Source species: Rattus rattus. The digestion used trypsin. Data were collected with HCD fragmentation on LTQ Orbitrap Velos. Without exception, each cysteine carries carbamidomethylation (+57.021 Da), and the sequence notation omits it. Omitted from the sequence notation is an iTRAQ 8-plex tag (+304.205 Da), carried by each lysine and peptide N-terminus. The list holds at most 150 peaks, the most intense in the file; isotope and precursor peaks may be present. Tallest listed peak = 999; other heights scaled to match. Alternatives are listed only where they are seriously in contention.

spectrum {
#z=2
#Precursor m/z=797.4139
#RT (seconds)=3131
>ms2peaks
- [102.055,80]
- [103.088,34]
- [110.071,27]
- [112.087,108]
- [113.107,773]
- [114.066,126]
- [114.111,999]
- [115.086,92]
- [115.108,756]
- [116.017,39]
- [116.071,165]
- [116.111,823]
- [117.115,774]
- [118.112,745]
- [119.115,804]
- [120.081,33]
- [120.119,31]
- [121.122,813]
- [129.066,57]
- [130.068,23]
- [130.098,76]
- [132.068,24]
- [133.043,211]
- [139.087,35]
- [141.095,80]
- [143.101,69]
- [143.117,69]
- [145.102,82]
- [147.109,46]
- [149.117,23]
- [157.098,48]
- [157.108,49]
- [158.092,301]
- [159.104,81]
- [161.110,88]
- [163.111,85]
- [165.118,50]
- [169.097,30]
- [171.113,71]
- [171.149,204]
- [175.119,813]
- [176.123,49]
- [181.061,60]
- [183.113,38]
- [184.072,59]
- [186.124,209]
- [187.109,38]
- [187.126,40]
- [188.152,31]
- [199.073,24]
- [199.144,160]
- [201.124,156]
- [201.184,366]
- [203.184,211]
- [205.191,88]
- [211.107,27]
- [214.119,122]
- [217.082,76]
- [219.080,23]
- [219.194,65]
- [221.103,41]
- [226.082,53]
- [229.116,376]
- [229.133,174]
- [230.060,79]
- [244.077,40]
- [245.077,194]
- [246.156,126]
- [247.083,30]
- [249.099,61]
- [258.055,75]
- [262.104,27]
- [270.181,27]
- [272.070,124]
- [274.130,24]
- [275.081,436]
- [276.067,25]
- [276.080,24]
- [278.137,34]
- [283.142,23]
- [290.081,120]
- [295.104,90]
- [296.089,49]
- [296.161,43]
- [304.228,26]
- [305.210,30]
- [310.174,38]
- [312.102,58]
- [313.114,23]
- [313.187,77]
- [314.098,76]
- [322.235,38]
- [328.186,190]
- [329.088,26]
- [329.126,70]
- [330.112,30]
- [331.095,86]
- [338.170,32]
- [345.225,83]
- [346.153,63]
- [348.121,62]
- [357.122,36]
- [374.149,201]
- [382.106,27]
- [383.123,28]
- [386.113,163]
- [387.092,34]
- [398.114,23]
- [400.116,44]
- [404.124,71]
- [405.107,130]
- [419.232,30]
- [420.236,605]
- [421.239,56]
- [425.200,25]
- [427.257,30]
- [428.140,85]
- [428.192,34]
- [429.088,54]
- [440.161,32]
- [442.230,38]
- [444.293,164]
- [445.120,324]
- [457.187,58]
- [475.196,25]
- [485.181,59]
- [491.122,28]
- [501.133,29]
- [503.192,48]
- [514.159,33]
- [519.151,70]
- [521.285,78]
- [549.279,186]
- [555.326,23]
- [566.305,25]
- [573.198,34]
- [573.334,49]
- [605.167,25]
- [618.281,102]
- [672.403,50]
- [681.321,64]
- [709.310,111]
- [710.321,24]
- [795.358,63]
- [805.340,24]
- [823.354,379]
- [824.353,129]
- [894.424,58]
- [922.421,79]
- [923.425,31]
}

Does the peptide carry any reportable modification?
No reportable modification.

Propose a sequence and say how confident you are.
1) DECNVVEVVAR, probability 0.99

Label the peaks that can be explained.
y1 at 175.119, y2 at 246.156, y3 at 345.225, y4 at 444.293, y5 at 573.334, y6 at 672.403, b1 at 420.236, b2 at 549.279, b3 at 709.310, b4 at 823.354, b5 at 922.421, y1-H2O at 157.108, y1-NH3 at 158.092, y2-NH3 at 229.133, y4-NH3 at 427.257, y5-H2O at 555.326, b4-H2O at 805.340, a2 at 521.285, a3 at 681.321, a4 at 795.358, a5 at 894.424, int(VVA) at 270.181, int(VVE-H2O) at 310.174, int(NVV) at 313.187, int(VVE) at 328.186, int(CNV) at 374.149, int(ECN-H2O) at 386.113, int(ECN) at 404.124, int(NVVE) at 442.230, int(ECNV) at 503.192, Imm-E at 102.055, Imm-R-NH3 at 112.087, Imm-C(cam) at 133.043, tag ion at 305.210, tag reporter at 113.107, tag reporter at 114.111, tag reporter at 115.108, tag reporter at 116.111, tag reporter at 117.115, tag reporter at 118.112, tag reporter at 119.115, tag reporter at 120.119, tag reporter at 121.122, y1 iso1 at 176.123, b1 iso1 at 421.239, b3 iso1 at 710.321, b4 iso1 at 824.353, b5 iso1 at 923.425

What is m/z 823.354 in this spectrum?
mz=823.354; ion=b4; description=the first 4 residues (DECN), charge 1+